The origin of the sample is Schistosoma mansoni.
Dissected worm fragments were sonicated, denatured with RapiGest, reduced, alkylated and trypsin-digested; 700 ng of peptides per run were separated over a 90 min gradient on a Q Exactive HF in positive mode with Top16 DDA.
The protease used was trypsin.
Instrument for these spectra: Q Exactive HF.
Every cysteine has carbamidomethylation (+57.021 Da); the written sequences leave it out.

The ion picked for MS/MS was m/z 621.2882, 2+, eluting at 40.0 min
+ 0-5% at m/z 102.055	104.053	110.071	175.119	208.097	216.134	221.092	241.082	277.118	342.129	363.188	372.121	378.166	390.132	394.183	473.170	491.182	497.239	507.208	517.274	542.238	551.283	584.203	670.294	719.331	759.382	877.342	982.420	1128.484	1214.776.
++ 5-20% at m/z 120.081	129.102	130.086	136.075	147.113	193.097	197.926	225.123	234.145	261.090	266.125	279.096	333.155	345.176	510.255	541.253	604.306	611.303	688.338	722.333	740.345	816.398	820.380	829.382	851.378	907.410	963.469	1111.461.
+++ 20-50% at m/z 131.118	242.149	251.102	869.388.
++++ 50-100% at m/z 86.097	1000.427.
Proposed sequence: IQMEETFESK
Estimated confidence: confident, 99%
PTMs: none; Formula: C53H84N12O20S; Calculated mass: 1240.5646 Da; Error: -2.2 ppm; Cleavages seen: 9 of 9; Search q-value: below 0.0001; From protein: LTD domain-containing protein (A0A5K4FFR4); Taxon: Schistosoma mansoni; Precursor neutral mass: 1240.562 Da; Residues the ladder does not order: none
Annotation:
m/z 86.097: immonium L/I
m/z 1000.427: y8+
m/z 242.149: b2+
m/z 869.388: y7+
m/z 120.081: immonium F
m/z 611.303: y5+
m/z 1111.461: y9-NH3+
m/z 234.145: y2+
m/z 510.255: y4+
m/z 129.102: y1-H2O+
m/z 225.123: b2-NH3+
m/z 740.345: y6+
m/z 147.113: y1+
m/z 130.086: y1-NH3+
m/z 851.378: y7-H2O+
m/z 345.176: y3-H2O+
m/z 261.090: ME internal
m/z 722.333: y6-H2O+
m/z 363.188: y3+
m/z 102.055: immonium E
m/z 390.132: MEE internal
m/z 277.118: FE internal
m/z 378.166: ETF internal
m/z 216.134: y2-H2O+
m/z 372.121: MEE-H2O internal
m/z 104.053: immonium M
m/z 982.420: y8-H2O+
m/z 507.208: EETF internal
m/z 491.182: MEET internal
m/z 1128.484: y9+